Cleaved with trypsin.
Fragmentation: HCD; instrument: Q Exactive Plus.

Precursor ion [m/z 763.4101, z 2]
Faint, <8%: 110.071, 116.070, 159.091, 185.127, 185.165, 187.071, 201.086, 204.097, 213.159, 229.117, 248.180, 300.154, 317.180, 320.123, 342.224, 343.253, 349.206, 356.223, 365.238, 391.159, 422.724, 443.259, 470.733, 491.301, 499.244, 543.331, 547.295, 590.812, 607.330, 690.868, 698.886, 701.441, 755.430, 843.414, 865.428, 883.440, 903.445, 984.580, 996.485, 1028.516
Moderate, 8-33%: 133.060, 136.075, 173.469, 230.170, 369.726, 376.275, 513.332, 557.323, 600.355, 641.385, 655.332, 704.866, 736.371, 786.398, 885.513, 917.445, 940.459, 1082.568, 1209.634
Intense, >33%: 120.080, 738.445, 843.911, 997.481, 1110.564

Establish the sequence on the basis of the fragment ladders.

The precursor is at m/z 763.4101, its charge is 2+, and its neutral mass is 1524.806 Da.

Take water plus a proton (19.018) as the start and read the y series from the C-terminus:
y1 133.060: +114.042 = N
y2 204.097: +71.037 = A
y3 317.180: +113.083 = L/I
Between the last y ion and the whole peptide (MH+): 1208.63 = a gap, left open

Stepping through the b ions from the N-terminus, beginning from a proton (1.007):
b? 607.330: +606.323 = a gap, left open
b? 736.371: +129.041 = E
b? 883.440: +147.069 = F
b? 940.459: +57.019 = G
b? 997.481: +57.022 = G
b? 1110.564: +113.083 = L/I
b? 1209.634: +99.070 = V
The gap from the last b ion to the whole peptide (MH+, less water) is 298.17, which corresponds to a gap, left open

The steps fix <gap 606.323>EFGGLVLAN, where a mass stands for residues that they leave open. L stands for leucine or isoleucine, which have the same mass.

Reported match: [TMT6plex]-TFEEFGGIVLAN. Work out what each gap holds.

[TMT6plex]-TFE weighs 606.322, for the gap of 606.323.
Peptide mass: 1524.803 Da (calculated).

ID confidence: near certain, 99%
Identified fragments: 133.060 -> y1 | 204.097 -> y2 | 317.180 -> y3 | 607.330 -> b3 | 736.371 -> b4 | 883.440 -> b5 | 940.459 -> b6 | 997.481 -> b7 | 1110.564 -> b8 | 1209.634 -> b9 | 187.071 -> y2-NH3 | 300.154 -> y3-NH3 | 865.428 -> b5-H2O | 1082.568 -> a8 | 391.159 -> internal EFGG | 120.080 -> Imm-F | 230.170 -> whole tag